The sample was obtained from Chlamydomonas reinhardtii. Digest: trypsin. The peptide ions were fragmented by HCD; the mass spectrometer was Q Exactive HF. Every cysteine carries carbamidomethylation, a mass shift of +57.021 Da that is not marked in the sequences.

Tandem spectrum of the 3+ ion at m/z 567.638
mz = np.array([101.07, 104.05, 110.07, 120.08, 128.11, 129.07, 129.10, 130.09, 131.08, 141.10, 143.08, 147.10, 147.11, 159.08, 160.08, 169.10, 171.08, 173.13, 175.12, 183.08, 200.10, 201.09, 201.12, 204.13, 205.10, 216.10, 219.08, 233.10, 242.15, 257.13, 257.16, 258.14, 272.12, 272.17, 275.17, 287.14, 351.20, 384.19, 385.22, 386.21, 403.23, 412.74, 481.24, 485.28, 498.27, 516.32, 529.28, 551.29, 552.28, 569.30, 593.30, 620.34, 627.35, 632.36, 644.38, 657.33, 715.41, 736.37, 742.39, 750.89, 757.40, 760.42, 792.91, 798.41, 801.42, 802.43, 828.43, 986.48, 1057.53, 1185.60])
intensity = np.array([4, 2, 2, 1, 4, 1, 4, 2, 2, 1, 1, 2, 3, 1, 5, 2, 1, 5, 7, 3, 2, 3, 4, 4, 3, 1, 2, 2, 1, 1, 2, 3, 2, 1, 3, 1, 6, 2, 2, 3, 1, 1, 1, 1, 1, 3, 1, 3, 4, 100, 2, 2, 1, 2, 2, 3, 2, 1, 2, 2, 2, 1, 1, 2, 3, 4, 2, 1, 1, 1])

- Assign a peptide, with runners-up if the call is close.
  1. VTQRPSETSAQLQQK: 0.99

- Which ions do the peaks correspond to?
  147.11 y1; 275.17 y2; 403.23 y3; 516.32 y4; 644.38 y5; 715.41 y6; 802.43 y7; 750.89 y13^2; 801.42 y14^2; 201.12 b2; 485.28 b4; 798.41 b7; 986.48 b9; 1057.53 b10; 529.28 b10^2; 1185.60 b11; 593.30 b11^2; 129.10 y1-H2O; 130.09 y1-NH3; 257.16 y2-H2O; 258.14 y2-NH3; 385.22 y3-H2O; 386.21 y3-NH3; 627.35 y5-NH3; 742.39 y13-NH3^2; 792.91 y14-NH3^2; 173.13 a2; 287.14 int SAQ; 498.27 int QLQQ; 101.07 immonium Q

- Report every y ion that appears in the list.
  y1, y2, y3, y4, y5, y6, y7, y13 and y14.

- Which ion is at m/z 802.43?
  The peak at m/z 802.43 comes from y7, that is, the last 7 residues (SAQLQQK), charge 1+.

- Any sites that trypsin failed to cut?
  Missed cleavages: none.

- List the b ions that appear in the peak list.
  b2, b4, b7, b9, b10 and b11.